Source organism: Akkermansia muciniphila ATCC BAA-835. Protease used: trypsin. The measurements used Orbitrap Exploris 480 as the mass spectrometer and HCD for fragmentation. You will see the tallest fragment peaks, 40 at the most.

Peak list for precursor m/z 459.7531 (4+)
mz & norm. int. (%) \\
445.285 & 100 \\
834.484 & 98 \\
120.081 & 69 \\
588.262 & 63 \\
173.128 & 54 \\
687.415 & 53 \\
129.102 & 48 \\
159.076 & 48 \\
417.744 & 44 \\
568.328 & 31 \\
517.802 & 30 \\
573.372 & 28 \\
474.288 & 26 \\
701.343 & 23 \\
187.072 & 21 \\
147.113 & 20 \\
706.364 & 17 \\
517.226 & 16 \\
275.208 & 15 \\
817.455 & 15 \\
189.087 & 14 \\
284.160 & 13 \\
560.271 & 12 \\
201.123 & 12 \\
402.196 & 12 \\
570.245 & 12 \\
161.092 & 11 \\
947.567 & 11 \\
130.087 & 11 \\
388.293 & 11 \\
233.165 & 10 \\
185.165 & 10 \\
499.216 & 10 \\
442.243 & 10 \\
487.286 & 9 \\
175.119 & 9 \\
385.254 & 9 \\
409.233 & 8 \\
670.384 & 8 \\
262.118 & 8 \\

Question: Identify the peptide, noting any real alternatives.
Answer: DASKDALTSIFNGQIKK
Match probability: 99%
Other possibilities: -

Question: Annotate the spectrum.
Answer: 147.11 y1 +K; 275.21 y2 +K; 388.29 y3 +I; 573.37 y5 +GQ; 687.42 y6 +N; 834.48 y7 +F; 417.74 y7++; 947.57 y8 +I; 474.29 y8++; 517.80 y9++ +S; 568.33 y10++ +T; 187.07 b2 +DA; 402.20 b4 +SK; 517.23 b5 +D; 588.26 b6 +A; 701.34 b7 +L; 129.10 y1-H2O; 130.09 y1-NH3; 670.38 y6-NH3; 817.46 y7-NH3; 409.23 y7-NH3++; 499.22 b5-H2O; 159.08 a2; 560.27 a6; 161.09 internal-TS-CO; 173.13 internal-SI-CO; 189.09 internal-TS; 201.12 internal-SI; 262.12 internal-FN; 120.08 immonium F

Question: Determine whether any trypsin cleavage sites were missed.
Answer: Missed after K4 and K16; count 2.

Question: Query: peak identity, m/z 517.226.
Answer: The annotation at m/z 517.226 is b5, which stands for the first 5 residues (DASKD), charge 1+.

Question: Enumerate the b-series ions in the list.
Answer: b2, b4, b5, b6 and b7.